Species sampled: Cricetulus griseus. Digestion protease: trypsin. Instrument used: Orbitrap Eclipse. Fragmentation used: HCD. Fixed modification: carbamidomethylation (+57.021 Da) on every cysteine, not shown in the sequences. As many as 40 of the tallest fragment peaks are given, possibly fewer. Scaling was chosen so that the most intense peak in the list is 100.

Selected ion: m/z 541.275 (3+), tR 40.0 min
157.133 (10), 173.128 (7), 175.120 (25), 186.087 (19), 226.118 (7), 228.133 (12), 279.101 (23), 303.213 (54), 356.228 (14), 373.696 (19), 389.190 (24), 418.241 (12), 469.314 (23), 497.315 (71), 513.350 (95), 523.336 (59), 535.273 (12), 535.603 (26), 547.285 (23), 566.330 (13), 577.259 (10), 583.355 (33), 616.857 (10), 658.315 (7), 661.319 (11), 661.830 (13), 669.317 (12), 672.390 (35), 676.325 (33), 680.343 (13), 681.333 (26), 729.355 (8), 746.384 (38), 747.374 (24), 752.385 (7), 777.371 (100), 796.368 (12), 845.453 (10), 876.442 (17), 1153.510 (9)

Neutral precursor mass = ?
First m/z − 1.00728, then × 3: 1620.803 Da.

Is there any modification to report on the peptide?
Yes, record dioxidation on M7.

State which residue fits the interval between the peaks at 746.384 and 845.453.
The difference is 99.069, which corresponds to valine (V), residue mass 99.068.

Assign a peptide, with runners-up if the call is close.
KGVAINM(+31.99)VTEEDKR - highly likely

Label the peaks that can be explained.
777.371	y6
303.213	y2
746.384	b7
583.355	b6
676.325	y5
535.603	parent-17^3+
175.120	y1
389.190	y6^2+
547.285	y4
469.314	b5
373.696	b7^2+
876.442	y7
356.228	b4
566.330	b6-17
228.133	IN internal
669.317	y11^2+
535.273	parent-18^3+
418.241	y3
845.453	b8
577.259	y9^2+
1153.510	y9
729.355	b7-17
658.315	y5-18